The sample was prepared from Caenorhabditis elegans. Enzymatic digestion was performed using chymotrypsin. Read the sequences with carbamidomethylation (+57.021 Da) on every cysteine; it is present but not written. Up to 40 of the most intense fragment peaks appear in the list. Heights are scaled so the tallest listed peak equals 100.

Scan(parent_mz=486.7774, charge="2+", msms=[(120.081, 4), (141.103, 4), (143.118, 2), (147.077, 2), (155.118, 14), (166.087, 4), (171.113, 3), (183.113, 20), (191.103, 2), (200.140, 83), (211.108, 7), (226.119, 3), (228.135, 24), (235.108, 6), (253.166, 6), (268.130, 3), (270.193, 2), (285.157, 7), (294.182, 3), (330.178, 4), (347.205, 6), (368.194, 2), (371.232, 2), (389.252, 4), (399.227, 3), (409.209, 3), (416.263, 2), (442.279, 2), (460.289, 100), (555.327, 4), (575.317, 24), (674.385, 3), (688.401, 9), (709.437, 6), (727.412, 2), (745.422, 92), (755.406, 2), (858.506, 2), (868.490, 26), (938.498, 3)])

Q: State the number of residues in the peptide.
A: Its length is 9 residues.

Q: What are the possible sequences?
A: NLGLDIRTA
Estimated confidence: very high

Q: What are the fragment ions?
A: 191.103 is y2+ +TA, 347.205 is y3+ +R, 460.289 is y4+ +I, 575.317 is y5+ +D, 688.401 is y6+ +L, 745.422 is y7+ +G, 858.506 is y8+ +L, 228.135 is b2+ +NL, 285.157 is b3+ +G, 330.178 is y3-NH3+, 442.279 is y4-H2O+, 727.412 is y7-H2O+, 211.108 is b2-NH3+, 268.130 is b3-NH3+, 200.140 is a2+, 143.118 is int. LG-CO, 171.113 is int. LG, 270.193 is int. IR, 399.227 is int. LGLD

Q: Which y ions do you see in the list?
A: y2, y3, y4, y5, y6, y7 and y8.